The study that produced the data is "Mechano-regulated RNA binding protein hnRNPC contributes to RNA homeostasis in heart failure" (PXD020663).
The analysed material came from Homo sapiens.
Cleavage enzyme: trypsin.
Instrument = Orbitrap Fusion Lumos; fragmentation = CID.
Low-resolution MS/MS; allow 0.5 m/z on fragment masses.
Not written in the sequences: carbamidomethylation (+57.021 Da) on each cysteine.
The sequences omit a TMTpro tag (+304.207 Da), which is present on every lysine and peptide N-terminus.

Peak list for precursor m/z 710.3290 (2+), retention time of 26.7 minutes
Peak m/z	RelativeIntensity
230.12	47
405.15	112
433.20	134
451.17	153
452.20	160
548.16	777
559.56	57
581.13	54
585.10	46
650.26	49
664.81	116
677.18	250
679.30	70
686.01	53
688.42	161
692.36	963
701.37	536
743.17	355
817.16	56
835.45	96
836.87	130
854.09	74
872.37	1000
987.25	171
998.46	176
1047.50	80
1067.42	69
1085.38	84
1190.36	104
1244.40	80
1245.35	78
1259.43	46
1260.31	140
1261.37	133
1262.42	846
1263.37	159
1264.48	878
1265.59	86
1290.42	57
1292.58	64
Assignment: QDEGTYSCR
Estimated confidence: firm
Modified residues: only the fixed ones
Calculated monoisotopic mass: 1418.6421 Da
Bond coverage: 6 of 8
Taxon: Homo sapiens
Neutral mass: 1418.643 Da
Marked peaks:
* 872.37 = y7
* 548.16 = b2
* 701.37 = precursor-H2O++
* 743.17 = y6
* 677.18 = b3
* 998.46 = b6
* 987.25 = y8
* 433.20 = b1
* 405.15 = a1
* 835.45 = b5
* 1085.38 = b7
* 854.09 = y7-H2O
* 1067.42 = b7-H2O
* 817.16 = b5-H2O
* 585.10 = y4